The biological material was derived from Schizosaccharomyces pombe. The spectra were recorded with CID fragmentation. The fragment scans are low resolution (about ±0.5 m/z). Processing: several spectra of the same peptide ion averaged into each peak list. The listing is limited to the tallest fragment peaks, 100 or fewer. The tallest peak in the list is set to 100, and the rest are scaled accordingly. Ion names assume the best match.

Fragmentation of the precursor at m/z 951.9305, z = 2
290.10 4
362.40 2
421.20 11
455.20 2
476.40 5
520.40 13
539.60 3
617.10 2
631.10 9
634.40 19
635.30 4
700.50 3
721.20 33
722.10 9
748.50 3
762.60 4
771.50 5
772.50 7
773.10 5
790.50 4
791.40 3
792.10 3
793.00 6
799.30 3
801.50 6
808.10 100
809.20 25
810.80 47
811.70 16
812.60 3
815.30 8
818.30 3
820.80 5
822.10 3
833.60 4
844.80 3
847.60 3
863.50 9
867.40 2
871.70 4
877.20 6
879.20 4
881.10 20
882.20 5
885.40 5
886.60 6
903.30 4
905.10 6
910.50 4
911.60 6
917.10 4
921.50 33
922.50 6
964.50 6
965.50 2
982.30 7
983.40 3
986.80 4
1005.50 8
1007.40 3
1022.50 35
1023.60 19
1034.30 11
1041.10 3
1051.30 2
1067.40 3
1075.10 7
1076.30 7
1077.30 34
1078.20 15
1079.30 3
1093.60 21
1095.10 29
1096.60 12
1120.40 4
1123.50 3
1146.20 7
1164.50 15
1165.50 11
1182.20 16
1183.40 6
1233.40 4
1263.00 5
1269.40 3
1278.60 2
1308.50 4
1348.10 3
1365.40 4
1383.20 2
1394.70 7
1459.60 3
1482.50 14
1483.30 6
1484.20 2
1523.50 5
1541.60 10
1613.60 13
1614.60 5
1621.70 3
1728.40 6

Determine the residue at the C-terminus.
Arginine [R].

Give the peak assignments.
290.10 [y2] | 421.20 [y3] | 520.40 [y4] | 617.10 [y5-NH3] | 634.40 [y5] | 635.30 [y5 isotope] | 721.20 [y6] | 722.10 [y6 isotope] | 792.10 [b7-H2O] | 808.10 [y7] | 809.20 [y7 isotope] | 881.10 [b8] | 882.20 [b8 isotope] | 903.30 [y8-H2O] | 921.50 [y8] | 922.50 [y8 isotope] | 982.30 [b9] | 983.40 [b9 isotope] | 1005.50 [y9-NH3] | 1022.50 [y9] | 1023.60 [y9 isotope] | 1067.40 [a10] | 1077.30 [b10-H2O] | 1078.20 [b10-H2O isotope] | 1093.60 [y10] | 1164.50 [y11] | 1165.50 [y11 isotope] | 1269.40 [b12] | 1365.40 [b13-H2O] | 1482.50 [b14] | 1483.30 [b14 isotope] | 1541.60 [y14] | 1613.60 [b15] | 1614.60 [b15 isotope]

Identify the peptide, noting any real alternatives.
DFVFDDAATLSSNVMDR (confident)

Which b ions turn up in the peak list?
b8, b9, b12, b14 and b15.